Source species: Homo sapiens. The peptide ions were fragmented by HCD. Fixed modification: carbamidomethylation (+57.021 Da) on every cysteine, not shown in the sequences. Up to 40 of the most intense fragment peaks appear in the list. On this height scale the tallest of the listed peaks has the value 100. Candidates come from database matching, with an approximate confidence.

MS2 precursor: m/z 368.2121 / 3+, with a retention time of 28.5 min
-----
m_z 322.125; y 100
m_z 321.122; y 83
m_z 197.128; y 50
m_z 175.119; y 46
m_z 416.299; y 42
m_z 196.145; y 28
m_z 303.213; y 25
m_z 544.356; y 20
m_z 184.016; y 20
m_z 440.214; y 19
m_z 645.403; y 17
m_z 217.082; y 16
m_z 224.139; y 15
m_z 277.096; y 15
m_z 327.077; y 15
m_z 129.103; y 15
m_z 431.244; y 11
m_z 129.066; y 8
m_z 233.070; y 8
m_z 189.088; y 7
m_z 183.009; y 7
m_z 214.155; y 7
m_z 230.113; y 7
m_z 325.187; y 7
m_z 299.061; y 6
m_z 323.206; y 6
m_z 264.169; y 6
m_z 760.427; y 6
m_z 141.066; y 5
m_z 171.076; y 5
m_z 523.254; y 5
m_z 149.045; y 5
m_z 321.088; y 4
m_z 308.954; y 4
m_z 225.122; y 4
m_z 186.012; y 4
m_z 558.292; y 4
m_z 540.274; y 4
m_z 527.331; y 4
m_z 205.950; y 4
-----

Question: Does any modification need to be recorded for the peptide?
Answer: No, none to report.

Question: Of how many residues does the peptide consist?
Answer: Residue count: 9.

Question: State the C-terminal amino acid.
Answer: Residue: arginine (R).

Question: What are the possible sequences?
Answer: QLTDTQIKR
Match probability: 99%
Could also be: none in contention

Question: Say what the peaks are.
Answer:
| m/z | ion |
|---|---|
| 175.119 | y1 |
| 214.155 | a2 |
| 224.139 | b2-H2O |
| 225.122 | b2-NH3 |
| 264.169 | y4-NH3 2+ |
| 303.213 | y2 |
| 323.206 | y5 2+ |
| 325.187 | b3-H2O |
| 416.299 | y3 |
| 431.244 | y7 2+ |
| 440.214 | b4-H2O |
| 527.331 | y4-NH3 |
| 544.356 | y4 |
| 645.403 | y5 |
| 760.427 | y6 |

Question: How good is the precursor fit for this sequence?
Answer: From the calculated m/z, 368.2120, an error of +0.2 ppm follows.

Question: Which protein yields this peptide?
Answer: Serine/threonine-protein kinase 24 (STK24, Q9Y6E0), residues 180 to 188 (shared; other genes: 2).

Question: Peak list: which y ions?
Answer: y1, y2, y3, y4, y5, y6 and y7.

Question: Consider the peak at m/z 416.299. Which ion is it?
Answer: m/z 416.299 is assigned as y3, that is, the last 3 residues (IKR), charge 1+.